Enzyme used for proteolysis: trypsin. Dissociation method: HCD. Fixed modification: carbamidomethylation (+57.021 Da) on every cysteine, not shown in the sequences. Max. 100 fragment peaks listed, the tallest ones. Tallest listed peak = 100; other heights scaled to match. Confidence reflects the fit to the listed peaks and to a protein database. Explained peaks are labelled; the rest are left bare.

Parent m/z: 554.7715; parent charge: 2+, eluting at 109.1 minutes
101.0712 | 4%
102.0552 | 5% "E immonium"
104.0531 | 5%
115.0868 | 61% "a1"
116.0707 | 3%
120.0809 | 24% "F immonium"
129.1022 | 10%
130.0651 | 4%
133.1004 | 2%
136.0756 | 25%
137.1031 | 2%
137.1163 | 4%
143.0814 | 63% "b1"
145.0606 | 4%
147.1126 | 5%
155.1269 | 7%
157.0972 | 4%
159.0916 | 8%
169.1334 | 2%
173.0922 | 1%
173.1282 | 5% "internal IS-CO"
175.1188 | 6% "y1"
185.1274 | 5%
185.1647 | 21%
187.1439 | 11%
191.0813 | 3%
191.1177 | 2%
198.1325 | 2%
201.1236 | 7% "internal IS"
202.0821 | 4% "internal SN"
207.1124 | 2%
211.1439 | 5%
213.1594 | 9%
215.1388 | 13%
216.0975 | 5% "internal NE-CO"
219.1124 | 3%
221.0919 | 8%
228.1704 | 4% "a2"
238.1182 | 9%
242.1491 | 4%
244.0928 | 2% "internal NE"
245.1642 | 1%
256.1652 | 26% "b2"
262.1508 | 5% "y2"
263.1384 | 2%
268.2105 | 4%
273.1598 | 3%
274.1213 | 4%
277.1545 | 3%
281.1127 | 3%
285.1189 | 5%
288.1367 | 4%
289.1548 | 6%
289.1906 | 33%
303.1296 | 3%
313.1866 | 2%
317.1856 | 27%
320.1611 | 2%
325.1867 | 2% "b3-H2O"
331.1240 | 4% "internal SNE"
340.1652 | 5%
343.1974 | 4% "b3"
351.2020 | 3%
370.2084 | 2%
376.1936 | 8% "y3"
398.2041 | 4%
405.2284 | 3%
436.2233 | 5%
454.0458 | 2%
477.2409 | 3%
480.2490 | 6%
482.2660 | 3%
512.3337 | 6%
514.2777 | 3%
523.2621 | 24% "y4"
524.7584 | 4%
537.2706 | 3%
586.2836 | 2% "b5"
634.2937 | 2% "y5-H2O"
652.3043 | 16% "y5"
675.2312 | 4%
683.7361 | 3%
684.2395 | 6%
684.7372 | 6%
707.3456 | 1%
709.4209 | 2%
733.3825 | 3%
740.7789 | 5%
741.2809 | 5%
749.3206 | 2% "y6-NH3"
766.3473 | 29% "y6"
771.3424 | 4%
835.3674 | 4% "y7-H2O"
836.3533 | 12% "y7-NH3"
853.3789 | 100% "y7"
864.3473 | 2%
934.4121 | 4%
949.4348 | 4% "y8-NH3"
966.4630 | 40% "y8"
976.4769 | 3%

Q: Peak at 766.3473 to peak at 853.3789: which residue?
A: A gap of 87.0316 fits serine (S), residue mass 87.0320.

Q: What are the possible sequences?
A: (carb)-VISNEFNSR
Match probability: 99%

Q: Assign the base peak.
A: The signal at m/z 853.3789 is annotated y7: the last 7 residues (SNEFNSR), charge 1+.

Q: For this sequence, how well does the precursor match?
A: Calculated m/z 554.7727 implies an error of -2.2 ppm.